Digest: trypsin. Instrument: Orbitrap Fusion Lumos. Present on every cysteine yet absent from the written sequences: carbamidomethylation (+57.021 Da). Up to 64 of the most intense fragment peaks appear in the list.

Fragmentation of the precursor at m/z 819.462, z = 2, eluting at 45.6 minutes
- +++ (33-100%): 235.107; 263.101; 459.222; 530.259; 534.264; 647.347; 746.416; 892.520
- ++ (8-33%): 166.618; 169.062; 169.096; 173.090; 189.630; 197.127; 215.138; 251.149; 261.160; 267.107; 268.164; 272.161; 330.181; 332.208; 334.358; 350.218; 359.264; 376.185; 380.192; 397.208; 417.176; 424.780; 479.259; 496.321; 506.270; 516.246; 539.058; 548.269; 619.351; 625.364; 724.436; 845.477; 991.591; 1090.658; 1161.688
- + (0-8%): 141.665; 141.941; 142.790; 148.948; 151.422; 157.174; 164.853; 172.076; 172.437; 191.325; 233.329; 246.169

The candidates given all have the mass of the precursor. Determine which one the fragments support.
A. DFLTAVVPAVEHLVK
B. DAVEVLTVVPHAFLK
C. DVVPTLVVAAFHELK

The answer is A.

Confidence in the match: high
What each peak is: int PA (169.096); int TA (173.090); int VP (197.127); int LT (215.138); a2 (235.107); int HL (251.149); int FL (261.160); b2 (263.101); int EH (267.107); int VPA (268.164); int TAV (272.161); int HLV (350.218); y3 (359.264); b3 (376.185); int EHL (380.192); int PAVE (397.208); b4-H2O (459.222); int VEHL (479.259); y4 (496.321); b5-H2O (530.259); int PAVEH (534.264); b5 (548.269); y5 (625.364); int PAVEHL (647.347); y6 (724.436); y8 (892.520); y9 (991.591); y10 (1090.658); y11 (1161.688)